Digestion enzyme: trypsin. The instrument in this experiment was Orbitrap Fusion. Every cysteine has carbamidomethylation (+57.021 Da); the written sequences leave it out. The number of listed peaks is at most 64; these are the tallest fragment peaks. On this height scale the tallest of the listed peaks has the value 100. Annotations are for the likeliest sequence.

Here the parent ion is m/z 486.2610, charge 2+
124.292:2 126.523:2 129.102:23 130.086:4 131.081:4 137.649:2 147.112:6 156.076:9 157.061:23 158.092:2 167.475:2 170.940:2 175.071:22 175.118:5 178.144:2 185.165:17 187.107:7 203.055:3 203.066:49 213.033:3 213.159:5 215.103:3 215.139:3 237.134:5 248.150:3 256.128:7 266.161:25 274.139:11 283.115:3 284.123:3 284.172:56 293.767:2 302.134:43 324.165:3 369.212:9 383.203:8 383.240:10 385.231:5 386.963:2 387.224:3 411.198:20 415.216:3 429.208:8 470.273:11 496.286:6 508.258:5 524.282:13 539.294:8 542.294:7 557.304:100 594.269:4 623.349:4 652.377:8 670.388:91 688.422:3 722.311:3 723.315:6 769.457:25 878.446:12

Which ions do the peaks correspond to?
147.112 is y1 +K, 284.172 is y2 +H, 383.240 is y3 +V, 470.273 is y4 +S, 557.304 is y5 +S, 670.388 is y6 +I, 769.457 is y7 +V, 385.231 is y7++, 203.066 is b2 +SD, 302.134 is b3 +V, 415.216 is b4 +I, 129.102 is y1-H2O, 130.086 is y1-NH3, 266.161 is y2-H2O, 539.294 is y5-H2O, 652.377 is y6-H2O, 284.123 is b3-H2O, 175.071 is a2, 274.139 is a3, 387.224 is a4, 185.165 is internal VI-CO, 187.107 is internal SV, 213.159 is internal VI, 215.103 is internal DV, 237.134 is internal VH, 324.165 is internal SVH, 411.198 is internal SSVH

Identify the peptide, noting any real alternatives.
1) SDVISSVHK (firm, 99%)

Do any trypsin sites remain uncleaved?
There are none.

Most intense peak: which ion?
The ion y5 gives the peak at m/z 557.304; it corresponds to the last 5 residues (SSVHK), charge 1+.

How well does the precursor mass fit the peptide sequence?
The theoretical value, m/z 486.2615, yields a relative error of -0.9 ppm.